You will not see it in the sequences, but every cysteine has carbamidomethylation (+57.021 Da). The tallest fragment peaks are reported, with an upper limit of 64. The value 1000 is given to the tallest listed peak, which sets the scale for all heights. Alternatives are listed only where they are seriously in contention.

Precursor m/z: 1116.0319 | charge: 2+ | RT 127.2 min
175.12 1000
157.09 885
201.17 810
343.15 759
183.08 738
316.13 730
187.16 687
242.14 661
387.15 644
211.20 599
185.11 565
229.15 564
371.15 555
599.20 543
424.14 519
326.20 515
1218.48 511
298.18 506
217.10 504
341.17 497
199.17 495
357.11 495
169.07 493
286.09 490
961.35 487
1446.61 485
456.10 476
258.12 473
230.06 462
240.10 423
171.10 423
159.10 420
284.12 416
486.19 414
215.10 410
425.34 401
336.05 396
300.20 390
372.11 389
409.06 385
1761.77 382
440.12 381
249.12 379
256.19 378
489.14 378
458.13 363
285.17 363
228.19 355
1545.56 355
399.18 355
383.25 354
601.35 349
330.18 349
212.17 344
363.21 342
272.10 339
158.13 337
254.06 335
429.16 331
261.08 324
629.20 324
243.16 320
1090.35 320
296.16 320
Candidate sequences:
#1 AIGEVTDVVEKEMYTFEDR [near certain]
Modifications: none | Molecular formula: C97H151N23O35S | Precursor mass error: +1.3 ppm | Share of listed intensity explained: 21% | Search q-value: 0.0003 | Source protein: Histidine--tRNA ligase (hisS, P60908) | Protein positions: 55-73 | Neutral mass: 2230.049 Da
Fragment ions: {"y1+": 175.12, "y7+": 961.35, "y8+": 1090.35, "y9+": 1218.48, "y11+": 1446.61, "y12+": 1545.56, "y14+": 1761.77, "b2+": 185.11, "b3+": 242.14, "b4+": 371.15, "a2+ or y1-H2O+": 157.09}

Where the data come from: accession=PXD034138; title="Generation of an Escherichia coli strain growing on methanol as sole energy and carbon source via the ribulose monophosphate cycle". Taxon: Escherichia coli. Cell pellets were lysed in 8 M urea by sonication, then reduced (TCEP), alkylated (iodoacetamide) and digested with trypsin. Peptides were desalted on C18 and analysed by nanoLC (M-Class, C18) on an Orbitrap Fusion Lumos. Experimental condition: material: cells. The protein sample was treated with trypsin for digestion. Spectra from Orbitrap Fusion Lumos. MS2 resolution: low (0.5 m/z tolerance).